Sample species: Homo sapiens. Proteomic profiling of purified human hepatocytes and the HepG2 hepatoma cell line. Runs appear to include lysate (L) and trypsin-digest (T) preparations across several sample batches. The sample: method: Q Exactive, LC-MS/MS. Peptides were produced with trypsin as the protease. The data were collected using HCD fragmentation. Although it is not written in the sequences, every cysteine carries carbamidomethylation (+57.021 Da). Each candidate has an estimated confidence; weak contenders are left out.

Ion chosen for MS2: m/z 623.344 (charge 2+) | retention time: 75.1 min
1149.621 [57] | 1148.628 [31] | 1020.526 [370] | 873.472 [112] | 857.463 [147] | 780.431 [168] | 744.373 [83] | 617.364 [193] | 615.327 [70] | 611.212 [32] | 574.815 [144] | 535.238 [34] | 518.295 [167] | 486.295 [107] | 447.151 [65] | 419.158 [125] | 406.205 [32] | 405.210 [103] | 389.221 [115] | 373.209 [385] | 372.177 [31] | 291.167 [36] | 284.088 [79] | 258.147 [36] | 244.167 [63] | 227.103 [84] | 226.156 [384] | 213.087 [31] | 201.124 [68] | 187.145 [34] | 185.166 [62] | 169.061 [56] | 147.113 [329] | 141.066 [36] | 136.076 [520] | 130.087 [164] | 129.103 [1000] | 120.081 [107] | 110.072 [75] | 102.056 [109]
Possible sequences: {"PKYLEELPEK": "99%"}
Chemical formula: C58H92N12O18; Calculated mass: 1244.6653 Da; Explained intensity: 72%; Bonds covered: 7 of 9; Precursor neutral mass: 1244.673 Da
Explained peaks:
102.056: imm. E
129.103: y1-H2O
130.087: y1-NH3
136.076: imm. Y
147.113: y1
226.156: b2
227.103: internal-PE
258.147: y2-H2O
372.177: internal-LEE
373.209: y3
389.221: b3
486.295: y4
535.238: internal-YLEE
574.815: y9^2
744.373: y6
857.463: y7
873.472: b7
1020.526: y8
1148.628: y9